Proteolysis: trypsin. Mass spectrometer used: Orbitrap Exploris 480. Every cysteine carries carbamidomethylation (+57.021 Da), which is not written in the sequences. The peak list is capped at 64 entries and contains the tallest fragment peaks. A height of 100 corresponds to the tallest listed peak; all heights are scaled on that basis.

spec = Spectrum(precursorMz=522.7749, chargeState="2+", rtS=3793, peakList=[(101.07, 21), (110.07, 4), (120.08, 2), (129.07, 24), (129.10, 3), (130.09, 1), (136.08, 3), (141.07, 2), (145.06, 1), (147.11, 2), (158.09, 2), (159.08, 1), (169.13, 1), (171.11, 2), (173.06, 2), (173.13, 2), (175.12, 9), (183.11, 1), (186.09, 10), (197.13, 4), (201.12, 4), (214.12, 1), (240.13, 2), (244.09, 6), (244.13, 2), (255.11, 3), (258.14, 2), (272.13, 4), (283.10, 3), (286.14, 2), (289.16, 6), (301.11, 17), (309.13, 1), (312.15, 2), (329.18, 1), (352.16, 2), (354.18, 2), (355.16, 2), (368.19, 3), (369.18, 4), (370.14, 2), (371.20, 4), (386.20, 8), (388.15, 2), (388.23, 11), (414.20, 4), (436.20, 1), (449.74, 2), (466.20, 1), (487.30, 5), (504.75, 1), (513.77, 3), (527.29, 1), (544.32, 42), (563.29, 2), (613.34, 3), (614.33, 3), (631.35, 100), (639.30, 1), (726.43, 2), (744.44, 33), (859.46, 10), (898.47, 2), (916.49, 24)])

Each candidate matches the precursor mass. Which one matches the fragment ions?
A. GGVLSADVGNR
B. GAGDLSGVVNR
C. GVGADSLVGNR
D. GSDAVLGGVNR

(B)

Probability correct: 99%
Peak assignments: y6 at 631.35, y5 at 544.32, y7 at 744.44, b2 at 129.07, y9 at 916.49, a2 at 101.07, b4 at 301.11, y3 at 388.23, b3 at 186.09, y8 at 859.46, y1 at 175.12, a5 at 386.20, y2 at 289.16, internal AGD at 244.09, y4 at 487.30, internal LS at 201.12, y2-NH3 at 272.13, y3-NH3 at 371.20, b5 at 414.20, y6-H2O at 613.34, y6-NH3 at 614.33, parent-H2O++ at 513.77, b4-H2O at 283.10, internal LSG-H2O at 240.13, y7-H2O at 726.43, internal GDL at 286.14, internal SGV at 244.13, internal LS-CO at 173.13, y9-H2O at 898.47, internal GD at 173.06, a3 at 158.09, internal LSG at 258.14, y9-H2O++ at 449.74, internal SG at 145.06, b8-H2O at 639.30, y5-NH3 at 527.29, internal LS-H2O at 183.11, internal VN at 214.12